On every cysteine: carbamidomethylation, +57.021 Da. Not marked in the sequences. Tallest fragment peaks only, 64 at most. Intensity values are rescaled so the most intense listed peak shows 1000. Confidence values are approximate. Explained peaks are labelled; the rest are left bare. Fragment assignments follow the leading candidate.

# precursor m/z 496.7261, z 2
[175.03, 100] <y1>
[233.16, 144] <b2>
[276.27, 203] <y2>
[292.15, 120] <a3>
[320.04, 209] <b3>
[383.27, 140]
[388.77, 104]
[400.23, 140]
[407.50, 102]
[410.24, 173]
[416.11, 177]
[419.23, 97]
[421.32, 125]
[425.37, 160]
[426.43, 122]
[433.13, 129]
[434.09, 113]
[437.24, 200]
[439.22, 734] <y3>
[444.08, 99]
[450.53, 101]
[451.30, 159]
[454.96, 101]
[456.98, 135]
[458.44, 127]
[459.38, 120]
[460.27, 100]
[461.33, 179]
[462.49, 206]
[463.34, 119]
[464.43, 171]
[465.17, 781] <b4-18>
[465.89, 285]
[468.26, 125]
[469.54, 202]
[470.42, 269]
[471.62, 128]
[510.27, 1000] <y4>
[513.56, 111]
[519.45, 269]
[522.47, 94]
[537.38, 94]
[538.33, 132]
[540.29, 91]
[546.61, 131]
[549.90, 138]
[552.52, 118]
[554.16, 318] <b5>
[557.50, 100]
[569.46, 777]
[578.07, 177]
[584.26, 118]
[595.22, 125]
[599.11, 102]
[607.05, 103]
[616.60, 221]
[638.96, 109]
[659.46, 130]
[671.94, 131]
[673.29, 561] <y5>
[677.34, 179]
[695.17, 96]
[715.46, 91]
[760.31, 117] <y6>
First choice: (+27.99)-FGSYAYTR
ID confidence: fairly high, 85%
Alternatives: nothing close
Modifications: formylation on the N-terminus
Calculated mass: 991.4399 Da
Precursor error: -2.3 ppm
Bonds covered: 6 of 7
Taxon: Mus musculus
Order not shown by the fragments: F1-G2

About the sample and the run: The study's record names Mus musculus and Rattus norvegicus. Recorded for this sample: material: brain membrane fraction; treatment: affinity purification with anti-GBRA1; method: Orbitrap Elite, CID top10. The proteins were cleaved with trypsin. The data were collected using CID fragmentation. Fragment masses are of low resolution, good to about 0.5 m/z.